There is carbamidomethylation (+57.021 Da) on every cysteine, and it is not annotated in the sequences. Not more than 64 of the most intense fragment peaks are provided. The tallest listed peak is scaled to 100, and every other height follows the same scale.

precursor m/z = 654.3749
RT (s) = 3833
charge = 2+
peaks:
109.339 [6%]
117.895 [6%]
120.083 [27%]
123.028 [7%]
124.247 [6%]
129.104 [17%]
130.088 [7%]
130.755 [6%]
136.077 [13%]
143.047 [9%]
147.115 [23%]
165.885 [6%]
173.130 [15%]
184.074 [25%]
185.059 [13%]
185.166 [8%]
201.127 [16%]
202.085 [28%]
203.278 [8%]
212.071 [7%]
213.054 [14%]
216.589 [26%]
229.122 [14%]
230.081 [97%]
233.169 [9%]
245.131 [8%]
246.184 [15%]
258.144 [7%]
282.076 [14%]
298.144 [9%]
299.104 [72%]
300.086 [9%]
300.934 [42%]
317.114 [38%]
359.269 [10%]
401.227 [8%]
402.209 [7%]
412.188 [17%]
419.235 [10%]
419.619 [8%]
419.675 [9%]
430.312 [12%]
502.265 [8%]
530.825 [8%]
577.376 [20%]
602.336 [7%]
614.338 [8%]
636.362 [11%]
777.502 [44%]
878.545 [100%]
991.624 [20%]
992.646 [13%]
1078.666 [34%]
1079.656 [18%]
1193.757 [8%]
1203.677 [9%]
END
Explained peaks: y(1)+ +K (147.115), y(2)+ +V (246.184), y(3)+ +L (359.269), y(4)+ +A (430.312), y(5)+ +F (577.376), y(7)+ +SL (777.502), y(8)+ +T (878.545), y(9)+ +L (991.624), y(10)+ +S (1078.666), b(2)+ +ND (230.081), b(3)+ +S (317.114), y(1)-H2O+ (129.104), y(1)-NH3+ (130.088), y(10)-H2O++ (530.825), b(2)-H2O+ (212.071), b(2)-NH3+ (213.054), b(3)-H2O+ (299.104), b(3)-NH3+ (300.086), b(4)-H2O+ (412.188), a(2)+ (202.085), int(SL-CO) (173.130), int(SL) (201.127), int(SLFA) (419.235), immonium F (120.083)
Ranked matches:
#1 NDSLTSLFALVK (confidence 0.99)
Monoisotopic mass: 1306.7133 Da | Error: +16.8 ppm | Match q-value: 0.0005 | Residues the ladder does not order: N1-D2, S6-L7

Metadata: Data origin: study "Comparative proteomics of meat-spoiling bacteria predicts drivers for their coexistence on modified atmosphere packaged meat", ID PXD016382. Sample conditions: material: bacterial cells; medium: meat simulation medium; time: exponential growth phase. Protease for the digest: trypsin. Instrument = Q Exactive HF-X; fragmentation = HCD.